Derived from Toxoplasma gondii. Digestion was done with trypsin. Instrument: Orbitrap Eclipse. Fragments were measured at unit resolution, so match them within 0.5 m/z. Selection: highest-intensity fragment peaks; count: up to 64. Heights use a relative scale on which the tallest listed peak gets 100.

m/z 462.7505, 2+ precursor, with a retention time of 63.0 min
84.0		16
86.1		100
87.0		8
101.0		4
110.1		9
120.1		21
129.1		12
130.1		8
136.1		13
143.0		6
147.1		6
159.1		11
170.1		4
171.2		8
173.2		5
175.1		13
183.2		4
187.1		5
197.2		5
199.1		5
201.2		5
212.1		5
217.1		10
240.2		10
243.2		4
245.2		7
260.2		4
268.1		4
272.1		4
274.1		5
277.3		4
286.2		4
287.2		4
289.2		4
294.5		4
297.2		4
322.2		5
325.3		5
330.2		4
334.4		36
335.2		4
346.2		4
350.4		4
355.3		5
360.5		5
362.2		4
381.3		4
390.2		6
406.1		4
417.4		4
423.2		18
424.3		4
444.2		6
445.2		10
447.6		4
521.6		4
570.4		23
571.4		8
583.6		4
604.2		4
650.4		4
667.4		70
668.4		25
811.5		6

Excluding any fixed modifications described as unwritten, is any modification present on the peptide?
No, nothing to report.

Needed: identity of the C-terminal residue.
Arginine (R).

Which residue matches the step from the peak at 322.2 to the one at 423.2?
The spacing comes out at 101.0. That corresponds to threonine (T), residue mass 101.0.

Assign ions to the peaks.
[(86.1, "imm. L/I"), (120.1, "imm. F"), (175.1, "y1"), (240.2, "b3-H2O"), (322.2, "y2"), (334.4, "y5^2+"), (355.3, "b4"), (423.2, "y3"), (424.3, "y3 iso1"), (570.4, "y4"), (571.4, "y4 iso1"), (650.4, "y5-NH3"), (667.4, "y5"), (668.4, "y5 iso1")]

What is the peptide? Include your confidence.
#1 GSLPFTFR: 0.98

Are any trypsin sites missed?
There are none.

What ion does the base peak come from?
m/z 86.1 represents imm. L/I, namely the immonium ion of leucine or isoleucine.